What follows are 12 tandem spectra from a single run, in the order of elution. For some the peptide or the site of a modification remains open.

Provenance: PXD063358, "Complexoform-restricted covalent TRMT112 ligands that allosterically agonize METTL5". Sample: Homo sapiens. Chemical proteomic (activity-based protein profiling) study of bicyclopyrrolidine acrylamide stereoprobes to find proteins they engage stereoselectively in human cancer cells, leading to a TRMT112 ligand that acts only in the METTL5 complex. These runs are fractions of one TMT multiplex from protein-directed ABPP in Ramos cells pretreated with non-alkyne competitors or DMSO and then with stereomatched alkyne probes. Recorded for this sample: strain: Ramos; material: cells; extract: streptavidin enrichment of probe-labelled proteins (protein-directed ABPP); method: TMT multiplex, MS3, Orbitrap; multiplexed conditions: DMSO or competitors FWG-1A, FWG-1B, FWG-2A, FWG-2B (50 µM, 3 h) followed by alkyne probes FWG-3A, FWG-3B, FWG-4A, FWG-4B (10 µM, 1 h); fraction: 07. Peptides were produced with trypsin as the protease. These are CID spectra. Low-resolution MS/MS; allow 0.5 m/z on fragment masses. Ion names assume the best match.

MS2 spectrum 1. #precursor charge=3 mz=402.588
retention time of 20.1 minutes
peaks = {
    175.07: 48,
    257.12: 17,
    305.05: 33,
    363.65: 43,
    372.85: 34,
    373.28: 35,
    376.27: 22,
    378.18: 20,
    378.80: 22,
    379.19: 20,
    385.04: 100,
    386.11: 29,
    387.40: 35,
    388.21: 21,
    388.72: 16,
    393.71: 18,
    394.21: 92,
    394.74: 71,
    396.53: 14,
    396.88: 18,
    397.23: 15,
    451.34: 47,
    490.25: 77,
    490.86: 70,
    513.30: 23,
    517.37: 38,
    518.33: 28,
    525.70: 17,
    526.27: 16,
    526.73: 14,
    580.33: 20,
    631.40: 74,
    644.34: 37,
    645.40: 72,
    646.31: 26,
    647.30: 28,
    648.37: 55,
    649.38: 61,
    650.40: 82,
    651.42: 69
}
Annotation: none
Shortlist: none found
Neutral mass: 1204.742 Da

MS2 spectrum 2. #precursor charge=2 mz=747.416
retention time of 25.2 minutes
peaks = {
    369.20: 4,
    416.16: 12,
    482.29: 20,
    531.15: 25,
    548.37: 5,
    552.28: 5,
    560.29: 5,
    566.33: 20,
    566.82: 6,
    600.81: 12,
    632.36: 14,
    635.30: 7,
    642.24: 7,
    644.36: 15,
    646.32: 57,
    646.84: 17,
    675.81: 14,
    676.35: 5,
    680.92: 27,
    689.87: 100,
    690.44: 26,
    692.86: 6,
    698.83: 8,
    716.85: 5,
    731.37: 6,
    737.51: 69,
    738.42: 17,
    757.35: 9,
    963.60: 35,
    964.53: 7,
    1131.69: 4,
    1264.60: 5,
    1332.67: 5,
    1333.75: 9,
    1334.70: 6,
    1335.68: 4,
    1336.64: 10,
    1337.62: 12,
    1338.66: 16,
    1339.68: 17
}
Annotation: 416.16 y4-H2O, 531.15 y5, 566.33 b5 2+, 642.24 y6-H2O, 646.32 b6 2+, 689.87 b7 2+, 737.51 b1, 757.35 y7, 963.60 b3, 964.53 b3 iso1, 1131.69 b5
Shortlist:
#1 [TMTpro]-K[TMTpro]PEPAC[Carbamidomethyl]SP, probability 80%
Neutral mass: 1492.817 Da

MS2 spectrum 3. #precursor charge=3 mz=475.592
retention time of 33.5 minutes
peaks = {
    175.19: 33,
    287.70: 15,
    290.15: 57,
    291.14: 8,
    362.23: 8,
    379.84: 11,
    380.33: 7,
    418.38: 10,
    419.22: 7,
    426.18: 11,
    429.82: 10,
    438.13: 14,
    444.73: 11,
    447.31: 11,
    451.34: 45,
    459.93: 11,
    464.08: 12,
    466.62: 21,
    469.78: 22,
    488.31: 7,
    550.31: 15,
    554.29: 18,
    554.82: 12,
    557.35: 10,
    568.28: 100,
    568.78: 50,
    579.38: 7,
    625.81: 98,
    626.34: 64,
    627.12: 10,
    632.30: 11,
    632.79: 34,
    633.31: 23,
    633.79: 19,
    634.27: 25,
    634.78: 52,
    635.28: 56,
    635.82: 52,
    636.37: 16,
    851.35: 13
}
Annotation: 175.19 y1, 287.70 b2 2+, 290.15 y2, 418.38 b1, 426.18 y7 2+, 438.13 b5 2+, 469.78 prec-H2O 3+, 550.31 y4, 557.35 b2-NH3, 568.28 b7 2+, 625.81 b8 2+, 851.35 y7
Shortlist:
#1 [TMTpro]-LRPGFMEDR, probability 90%
Theoretical neutral mass: 1423.7567 Da | Cleavages seen: 5 of 8 | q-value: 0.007 | Organism: Homo sapiens | Neutral mass: 1423.754 Da

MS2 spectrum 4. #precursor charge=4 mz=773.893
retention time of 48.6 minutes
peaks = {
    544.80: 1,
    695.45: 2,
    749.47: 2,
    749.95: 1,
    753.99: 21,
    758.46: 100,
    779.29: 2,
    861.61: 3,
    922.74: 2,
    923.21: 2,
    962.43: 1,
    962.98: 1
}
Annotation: none
Shortlist: none found
Neutral mass: 3091.543 Da

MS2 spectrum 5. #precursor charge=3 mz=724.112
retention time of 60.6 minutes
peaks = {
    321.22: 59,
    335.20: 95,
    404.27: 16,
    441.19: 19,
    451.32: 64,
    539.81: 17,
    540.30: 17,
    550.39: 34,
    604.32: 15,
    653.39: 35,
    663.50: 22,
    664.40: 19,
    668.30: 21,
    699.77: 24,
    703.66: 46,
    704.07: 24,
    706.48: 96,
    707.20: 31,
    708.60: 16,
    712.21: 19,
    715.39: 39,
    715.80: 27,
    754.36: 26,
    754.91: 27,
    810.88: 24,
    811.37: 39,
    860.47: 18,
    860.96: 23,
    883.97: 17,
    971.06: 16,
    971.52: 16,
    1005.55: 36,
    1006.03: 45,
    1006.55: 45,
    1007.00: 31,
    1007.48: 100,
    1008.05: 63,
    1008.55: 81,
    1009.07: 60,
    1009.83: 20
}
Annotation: 404.27 b1, 451.32 y1, 540.30 b4 2+, 550.39 y2, 604.32 b5 2+, 663.50 y3, 754.91 b8 2+, 811.37 b9 2+, 860.96 b10 2+, 883.97 y10 2+
Shortlist:
#1 [TMTpro]-VLK[TMTpro]EEGNELVK[TMTpro], probability 85%
Theoretical neutral mass: 2169.3191 Da | Cleavages seen: 6 of 10 | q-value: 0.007 | Organism: Homo sapiens | Neutral mass: 2169.314 Da

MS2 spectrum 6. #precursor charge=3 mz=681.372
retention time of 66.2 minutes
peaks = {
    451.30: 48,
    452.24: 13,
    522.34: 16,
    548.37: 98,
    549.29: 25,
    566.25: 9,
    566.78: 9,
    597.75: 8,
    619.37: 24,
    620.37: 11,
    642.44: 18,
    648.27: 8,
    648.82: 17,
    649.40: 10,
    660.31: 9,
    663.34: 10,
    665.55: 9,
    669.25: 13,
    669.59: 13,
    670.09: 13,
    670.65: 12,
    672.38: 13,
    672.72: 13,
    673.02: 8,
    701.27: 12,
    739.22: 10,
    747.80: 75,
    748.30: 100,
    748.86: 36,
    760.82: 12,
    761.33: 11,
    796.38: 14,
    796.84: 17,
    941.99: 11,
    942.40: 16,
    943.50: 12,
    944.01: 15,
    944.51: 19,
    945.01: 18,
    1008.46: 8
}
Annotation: 451.30 y1, 452.24 y1 iso1, 548.37 y2, 549.29 y2 iso1, 566.25 a3, 597.75 b8 2+, 619.37 y3, 620.37 y3 iso1, 648.27 b9 2+, 663.34 b4-H2O, 748.30 b11 2+, 796.38 b12 2+, 1008.46 b7
Shortlist:
#1 [TMTpro]-DSSSVVEWTQAPK[TMTpro], probability 85%
Theoretical neutral mass: 2041.0977 Da | Cleavages seen: 6 of 12 | Neutral mass: 2041.094 Da

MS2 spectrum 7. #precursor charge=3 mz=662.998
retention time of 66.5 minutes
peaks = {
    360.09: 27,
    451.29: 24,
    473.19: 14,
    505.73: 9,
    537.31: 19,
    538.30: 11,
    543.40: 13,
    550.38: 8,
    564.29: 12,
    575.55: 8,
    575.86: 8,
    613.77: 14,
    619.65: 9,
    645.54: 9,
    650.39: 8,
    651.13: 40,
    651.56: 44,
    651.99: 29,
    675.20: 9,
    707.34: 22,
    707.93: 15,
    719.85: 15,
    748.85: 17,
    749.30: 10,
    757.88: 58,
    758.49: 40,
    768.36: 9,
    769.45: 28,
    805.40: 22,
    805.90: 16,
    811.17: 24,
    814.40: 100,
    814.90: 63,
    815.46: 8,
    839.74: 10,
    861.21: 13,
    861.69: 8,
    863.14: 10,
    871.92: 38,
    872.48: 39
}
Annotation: none
Shortlist: unknown
Neutral mass: 1985.972 Da

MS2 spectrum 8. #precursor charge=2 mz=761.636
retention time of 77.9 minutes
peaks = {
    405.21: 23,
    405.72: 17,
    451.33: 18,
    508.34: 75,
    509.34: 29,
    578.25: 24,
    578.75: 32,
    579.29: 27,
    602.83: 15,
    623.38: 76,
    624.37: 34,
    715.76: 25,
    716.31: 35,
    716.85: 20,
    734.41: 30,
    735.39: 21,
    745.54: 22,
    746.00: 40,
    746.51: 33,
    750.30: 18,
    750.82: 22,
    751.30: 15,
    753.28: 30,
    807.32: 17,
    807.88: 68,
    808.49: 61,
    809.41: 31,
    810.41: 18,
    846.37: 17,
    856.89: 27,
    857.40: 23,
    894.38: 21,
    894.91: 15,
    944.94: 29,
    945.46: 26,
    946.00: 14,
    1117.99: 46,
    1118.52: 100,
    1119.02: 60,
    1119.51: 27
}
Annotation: none
Shortlist: unknown
Neutral mass: 1521.257 Da

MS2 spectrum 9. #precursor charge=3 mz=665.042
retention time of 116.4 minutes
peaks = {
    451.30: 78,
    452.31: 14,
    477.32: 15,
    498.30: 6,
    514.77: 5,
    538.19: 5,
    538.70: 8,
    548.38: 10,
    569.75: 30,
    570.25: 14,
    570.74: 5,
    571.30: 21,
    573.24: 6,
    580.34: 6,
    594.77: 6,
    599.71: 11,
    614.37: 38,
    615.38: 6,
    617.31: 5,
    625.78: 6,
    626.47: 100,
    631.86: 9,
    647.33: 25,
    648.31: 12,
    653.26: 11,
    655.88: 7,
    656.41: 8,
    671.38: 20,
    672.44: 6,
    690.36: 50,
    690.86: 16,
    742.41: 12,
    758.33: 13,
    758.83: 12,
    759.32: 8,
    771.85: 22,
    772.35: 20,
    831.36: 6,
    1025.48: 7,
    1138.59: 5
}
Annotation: 451.30 y1, 452.31 y1 iso1, 569.75 b7 2+, 614.37 y2, 615.38 y2 iso1, 617.31 b8-H2O 2+, 626.47 b8 2+, 671.38 y3, 672.44 y3 iso1, 690.36 b10 2+, 742.41 y4, 771.85 b11 2+, 1025.48 b6, 1138.59 b7
Shortlist:
#1 [TMTpro]-IFDSEEILAGYK[TMTpro], probability 98%
Theoretical neutral mass: 1992.1065 Da | Cleavages seen: 6 of 11 | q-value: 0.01 | Organism: Homo sapiens | Neutral mass: 1992.104 Da

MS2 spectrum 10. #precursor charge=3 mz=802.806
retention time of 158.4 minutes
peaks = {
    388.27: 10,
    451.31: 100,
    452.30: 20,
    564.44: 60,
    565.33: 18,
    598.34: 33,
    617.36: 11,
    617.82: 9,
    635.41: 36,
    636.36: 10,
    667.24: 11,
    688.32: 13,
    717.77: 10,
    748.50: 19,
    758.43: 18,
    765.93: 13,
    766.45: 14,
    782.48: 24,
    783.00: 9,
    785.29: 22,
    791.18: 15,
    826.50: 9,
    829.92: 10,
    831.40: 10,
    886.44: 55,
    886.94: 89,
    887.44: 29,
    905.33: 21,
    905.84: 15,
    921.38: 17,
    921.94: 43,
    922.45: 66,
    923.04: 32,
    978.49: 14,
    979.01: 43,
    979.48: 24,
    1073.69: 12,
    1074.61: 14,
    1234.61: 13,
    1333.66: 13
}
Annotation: none
Shortlist: no peptide assigned
Neutral mass: 2405.396 Da

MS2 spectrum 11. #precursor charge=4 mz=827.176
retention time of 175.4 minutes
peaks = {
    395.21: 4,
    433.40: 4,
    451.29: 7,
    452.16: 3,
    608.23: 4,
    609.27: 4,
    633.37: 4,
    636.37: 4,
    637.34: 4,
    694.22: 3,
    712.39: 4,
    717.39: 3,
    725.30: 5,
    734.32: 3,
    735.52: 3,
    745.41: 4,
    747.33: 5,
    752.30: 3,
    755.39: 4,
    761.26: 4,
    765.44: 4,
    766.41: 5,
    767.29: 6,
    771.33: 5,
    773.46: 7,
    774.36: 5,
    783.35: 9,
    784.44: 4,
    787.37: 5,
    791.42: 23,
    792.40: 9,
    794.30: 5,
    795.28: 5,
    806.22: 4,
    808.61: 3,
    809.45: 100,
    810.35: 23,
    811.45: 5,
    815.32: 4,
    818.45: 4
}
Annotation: none
Shortlist: unidentified
Neutral mass: 3304.675 Da

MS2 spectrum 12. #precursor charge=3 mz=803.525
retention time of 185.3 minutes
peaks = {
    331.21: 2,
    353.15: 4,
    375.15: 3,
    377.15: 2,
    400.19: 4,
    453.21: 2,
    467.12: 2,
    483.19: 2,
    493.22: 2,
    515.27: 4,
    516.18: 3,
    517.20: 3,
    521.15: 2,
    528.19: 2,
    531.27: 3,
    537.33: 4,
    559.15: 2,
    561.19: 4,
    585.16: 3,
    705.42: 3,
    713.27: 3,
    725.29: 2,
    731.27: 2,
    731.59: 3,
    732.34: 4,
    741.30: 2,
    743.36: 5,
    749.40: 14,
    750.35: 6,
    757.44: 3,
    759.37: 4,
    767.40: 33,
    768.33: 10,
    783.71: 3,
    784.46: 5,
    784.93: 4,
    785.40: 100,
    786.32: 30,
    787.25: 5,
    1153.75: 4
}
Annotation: none
Shortlist: no confident match
Neutral mass: 2407.553 Da